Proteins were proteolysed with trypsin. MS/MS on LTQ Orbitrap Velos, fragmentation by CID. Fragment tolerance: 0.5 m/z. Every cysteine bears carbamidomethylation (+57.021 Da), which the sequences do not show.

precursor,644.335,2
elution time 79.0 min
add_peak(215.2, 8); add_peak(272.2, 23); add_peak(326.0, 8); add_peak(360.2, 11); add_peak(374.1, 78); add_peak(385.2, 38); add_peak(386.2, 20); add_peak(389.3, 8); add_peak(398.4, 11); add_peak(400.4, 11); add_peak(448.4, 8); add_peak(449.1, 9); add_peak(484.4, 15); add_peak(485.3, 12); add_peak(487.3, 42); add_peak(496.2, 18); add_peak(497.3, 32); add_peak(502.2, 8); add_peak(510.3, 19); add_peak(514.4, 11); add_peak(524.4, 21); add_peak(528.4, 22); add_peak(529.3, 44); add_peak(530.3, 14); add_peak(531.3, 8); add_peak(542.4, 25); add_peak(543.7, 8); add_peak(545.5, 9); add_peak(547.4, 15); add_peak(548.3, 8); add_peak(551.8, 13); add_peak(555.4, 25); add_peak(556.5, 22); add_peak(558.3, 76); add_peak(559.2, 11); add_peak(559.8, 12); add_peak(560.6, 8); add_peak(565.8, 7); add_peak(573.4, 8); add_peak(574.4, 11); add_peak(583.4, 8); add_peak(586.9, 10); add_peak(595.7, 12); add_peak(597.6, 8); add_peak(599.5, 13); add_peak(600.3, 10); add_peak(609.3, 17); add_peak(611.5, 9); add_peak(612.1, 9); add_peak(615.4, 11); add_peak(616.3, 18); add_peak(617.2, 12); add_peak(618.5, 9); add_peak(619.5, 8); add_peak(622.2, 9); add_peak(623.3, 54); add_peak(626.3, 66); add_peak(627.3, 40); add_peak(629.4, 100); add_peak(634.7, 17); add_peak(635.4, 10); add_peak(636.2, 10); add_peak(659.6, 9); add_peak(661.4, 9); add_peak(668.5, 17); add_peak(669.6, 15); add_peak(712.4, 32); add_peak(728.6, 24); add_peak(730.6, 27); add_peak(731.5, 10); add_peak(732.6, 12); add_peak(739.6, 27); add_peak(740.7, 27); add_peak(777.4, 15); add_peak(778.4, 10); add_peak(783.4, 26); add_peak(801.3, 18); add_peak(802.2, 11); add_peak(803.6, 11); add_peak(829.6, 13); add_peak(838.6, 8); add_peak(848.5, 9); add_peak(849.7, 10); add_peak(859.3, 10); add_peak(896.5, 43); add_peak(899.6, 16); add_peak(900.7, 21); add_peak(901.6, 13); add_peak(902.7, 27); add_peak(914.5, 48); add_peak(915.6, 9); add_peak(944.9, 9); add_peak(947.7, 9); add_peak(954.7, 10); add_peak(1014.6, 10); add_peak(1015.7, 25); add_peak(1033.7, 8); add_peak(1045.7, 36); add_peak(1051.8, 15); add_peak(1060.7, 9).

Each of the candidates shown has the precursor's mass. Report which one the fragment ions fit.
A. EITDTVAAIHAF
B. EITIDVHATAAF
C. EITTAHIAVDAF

A. Matched b and y ions by option: 14 for A, 4 for B and 4 for C.

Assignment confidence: confident
Interpreted peaks:
* 215.2 = a2
* 374.1 = y3
* 487.3 = y4
* 542.4 = b5-H2O
* 558.3 = y5
* 559.2 = y5+i
* 629.4 = y6
* 635.4 = parent-H2O^2
* 712.4 = b7-H2O
* 728.6 = y7
* 783.4 = b8-H2O
* 801.3 = b8
* 802.2 = b8+i
* 829.6 = y8
* 896.5 = b9-H2O
* 914.5 = b9
* 915.6 = b9+i
* 1033.7 = b10-H2O
* 1045.7 = y10